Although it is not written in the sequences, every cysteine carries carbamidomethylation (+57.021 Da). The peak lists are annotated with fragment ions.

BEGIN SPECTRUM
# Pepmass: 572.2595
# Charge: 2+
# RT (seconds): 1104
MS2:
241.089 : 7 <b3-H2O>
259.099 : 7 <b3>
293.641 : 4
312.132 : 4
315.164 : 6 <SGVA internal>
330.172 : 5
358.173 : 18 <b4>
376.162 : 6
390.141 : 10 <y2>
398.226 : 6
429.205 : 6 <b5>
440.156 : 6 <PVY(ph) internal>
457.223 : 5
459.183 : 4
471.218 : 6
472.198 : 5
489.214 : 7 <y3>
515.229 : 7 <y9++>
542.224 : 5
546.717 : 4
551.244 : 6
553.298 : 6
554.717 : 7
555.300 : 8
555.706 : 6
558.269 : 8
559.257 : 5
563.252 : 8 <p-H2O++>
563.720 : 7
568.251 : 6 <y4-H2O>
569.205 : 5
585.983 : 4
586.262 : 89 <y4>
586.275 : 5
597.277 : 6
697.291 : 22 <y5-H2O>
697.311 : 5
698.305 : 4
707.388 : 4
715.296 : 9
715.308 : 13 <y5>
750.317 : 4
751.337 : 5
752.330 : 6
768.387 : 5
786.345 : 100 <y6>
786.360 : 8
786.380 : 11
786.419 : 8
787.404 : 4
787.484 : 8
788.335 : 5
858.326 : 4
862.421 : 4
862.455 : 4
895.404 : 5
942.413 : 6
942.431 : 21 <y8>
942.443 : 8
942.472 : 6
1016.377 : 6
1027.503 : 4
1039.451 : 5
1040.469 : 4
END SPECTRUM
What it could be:
1. NSGVAEPVY(ph)K: 99%
Calculated monoisotopic mass: 1142.5009 Da
Error: +3.1 ppm
Intensity explained: 55%
Protein match: Meiosis regulator and mRNA stability factor 1 (MARF1, Q9Y4F3)
Protein positions: 691-700
Taxon: Homo sapiens
Measured neutral mass: 1142.504 Da

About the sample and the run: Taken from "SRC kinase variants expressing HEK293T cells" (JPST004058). Source species: Homo sapiens. Sample conditions: strain: HEK293T; material: cell lysate; extract: TiO2 phosphopeptide enrichment. The peptides result from digestion with trypsin.